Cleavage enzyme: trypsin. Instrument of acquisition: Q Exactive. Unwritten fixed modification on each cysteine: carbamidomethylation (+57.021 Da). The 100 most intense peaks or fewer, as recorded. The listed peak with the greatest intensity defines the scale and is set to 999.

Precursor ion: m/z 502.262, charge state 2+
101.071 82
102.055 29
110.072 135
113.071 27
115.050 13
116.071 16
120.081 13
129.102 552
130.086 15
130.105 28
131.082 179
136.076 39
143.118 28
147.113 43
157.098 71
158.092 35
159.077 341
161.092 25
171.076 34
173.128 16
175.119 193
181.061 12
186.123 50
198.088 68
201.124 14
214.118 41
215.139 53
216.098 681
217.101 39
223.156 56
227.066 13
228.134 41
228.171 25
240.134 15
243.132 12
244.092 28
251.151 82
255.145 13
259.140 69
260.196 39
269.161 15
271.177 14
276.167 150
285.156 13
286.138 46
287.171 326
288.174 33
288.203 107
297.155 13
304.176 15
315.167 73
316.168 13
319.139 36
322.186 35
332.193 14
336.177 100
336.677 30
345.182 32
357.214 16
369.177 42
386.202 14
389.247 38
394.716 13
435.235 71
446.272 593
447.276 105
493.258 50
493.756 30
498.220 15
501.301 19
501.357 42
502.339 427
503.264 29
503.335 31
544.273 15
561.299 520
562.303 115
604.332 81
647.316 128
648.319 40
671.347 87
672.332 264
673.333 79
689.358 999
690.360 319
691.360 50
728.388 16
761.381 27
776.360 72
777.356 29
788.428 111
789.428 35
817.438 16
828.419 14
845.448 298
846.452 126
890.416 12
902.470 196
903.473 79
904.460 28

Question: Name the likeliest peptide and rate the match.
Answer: TGGVQDGITR (prob. 99%)

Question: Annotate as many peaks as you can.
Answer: immonium Q (101.071), int. GG (115.050), int. GV-28 (129.102), int. GV-28 M+1 (130.105), a2 (131.082), int. GV (157.098), y1-17 (158.092), b2 (159.077), y1 (175.119), b3-18 (198.088), int. GGV (214.118), int. IT (215.139), b3 (216.098), b3 M+1 (217.101), int. VQ (228.134), int. QD (244.092), y2-17 (259.140), y2 (276.167), int. GVQ (285.156), int. DGI (286.138), a4 (287.171), a4 M+1 (288.174), b4-18 (297.155), b4 (315.167), b4 M+1 (316.168), y6-18^2 (336.177), y6-18^2 M+1 (336.677), y6^2 (345.182), y7-17^2 (386.202), y3 (389.247), y7^2 (394.716), y4 (446.272), y4 M+1 (447.276), parent-18^2 (493.258), parent-18^2 M+1 (493.756), y5-17 (544.273), y5 (561.299), y5 M+1 (562.303), y6-18 (671.347), y6-17 (672.332), y6-17 M+1 (673.333), y6 (689.358), y6 M+1 (690.360), y6 M+2 (691.360), y7 (788.428), y7 M+1 (789.428), y8-17 (828.419), y8 (845.448), y8 M+1 (846.452), y9 (902.470), y9 M+1 (903.473)